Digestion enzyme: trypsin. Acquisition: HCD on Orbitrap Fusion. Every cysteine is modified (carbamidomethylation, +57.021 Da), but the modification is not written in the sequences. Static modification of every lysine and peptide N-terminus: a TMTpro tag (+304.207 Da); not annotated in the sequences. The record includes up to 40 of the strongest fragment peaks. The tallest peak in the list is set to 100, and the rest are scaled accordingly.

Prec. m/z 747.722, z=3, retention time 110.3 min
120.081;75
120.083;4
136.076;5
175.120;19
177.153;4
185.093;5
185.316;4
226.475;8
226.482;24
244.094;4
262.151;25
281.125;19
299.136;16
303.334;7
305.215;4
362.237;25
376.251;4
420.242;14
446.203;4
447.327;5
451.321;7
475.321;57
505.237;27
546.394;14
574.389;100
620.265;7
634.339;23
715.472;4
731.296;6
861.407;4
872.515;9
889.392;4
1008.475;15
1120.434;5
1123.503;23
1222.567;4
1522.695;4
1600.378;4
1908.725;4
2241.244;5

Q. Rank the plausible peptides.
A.
1. GLVPSNFVDFIQDNESR | 99%

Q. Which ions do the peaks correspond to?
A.
* 120.08 = imm. F
* 175.12 = y1
* 185.09 = internal-PS
* 244.09 = internal-QD
* 262.15 = y2
* 281.13 = internal-PSN-H2O
* 299.14 = internal-PSN
* 305.22 = cleaved tag
* 362.24 = b1
* 446.20 = internal-PSNF
* 447.33 = a2
* 475.32 = b2
* 505.24 = y4
* 546.39 = a3
* 574.39 = b3
* 620.27 = y5
* 731.30 = y6-NH3
* 861.41 = y7
* 872.52 = b6
* 1008.48 = y8
* 1123.50 = y9
* 1222.57 = y10